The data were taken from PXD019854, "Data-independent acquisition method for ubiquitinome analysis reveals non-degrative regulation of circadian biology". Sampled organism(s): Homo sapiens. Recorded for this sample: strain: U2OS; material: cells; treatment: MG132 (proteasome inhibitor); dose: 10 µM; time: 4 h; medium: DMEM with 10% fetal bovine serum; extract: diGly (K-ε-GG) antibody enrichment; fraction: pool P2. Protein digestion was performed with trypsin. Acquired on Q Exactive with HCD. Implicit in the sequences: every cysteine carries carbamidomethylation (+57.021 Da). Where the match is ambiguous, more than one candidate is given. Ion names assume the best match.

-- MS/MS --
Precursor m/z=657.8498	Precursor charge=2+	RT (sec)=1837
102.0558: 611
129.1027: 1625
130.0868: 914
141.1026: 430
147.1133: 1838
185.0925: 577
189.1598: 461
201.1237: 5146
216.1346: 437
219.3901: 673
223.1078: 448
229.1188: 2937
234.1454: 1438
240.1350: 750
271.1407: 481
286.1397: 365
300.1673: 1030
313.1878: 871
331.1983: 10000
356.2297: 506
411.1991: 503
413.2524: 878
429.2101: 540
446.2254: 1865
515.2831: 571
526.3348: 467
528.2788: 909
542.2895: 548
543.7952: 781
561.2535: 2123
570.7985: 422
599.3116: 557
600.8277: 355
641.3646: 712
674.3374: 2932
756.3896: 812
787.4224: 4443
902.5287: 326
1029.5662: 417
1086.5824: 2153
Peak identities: y1 = 147.1133, y2 = 234.1454, y3 = 331.1983, y4 = 446.2254, y5 = 561.2535, y6 = 674.3374, y7 = 787.4224, y8 = 1029.5662, y8++ = 515.2831, y9 = 1086.5824, y9++ = 543.7952, b2 = 229.1188, b3 = 286.1397, b4 = 528.2788, b5 = 641.3646, y1-H2O = 129.1027, y1-NH3 = 130.0868, y2-H2O = 216.1346, y3-H2O = 313.1878, y10-H2O++ = 599.3116, a2 = 201.1237, internal PS = 185.0925, internal GK[+114.0429] = 300.1673, internal K[+114.0429]L = 356.2297, internal EGK[+114.0429]-H2O = 411.1991, internal GK[+114.0429]L = 413.2524, internal EGK[+114.0429] = 429.2101, internal GK[+114.0429]LL = 526.3348, imm. E = 102.0558
Proposed peptides:
  VEGK[+114.0429]LLDDPSK [confident]
PTMs: a diglycine remnant of ubiquitin on K4; Elemental formula: C56H95N15O21; Precursor mass error: +1.8 ppm; Bond coverage: 9 of 10; Neutral mass: 1313.685 Da; Residues the ladder does not order: V1-E2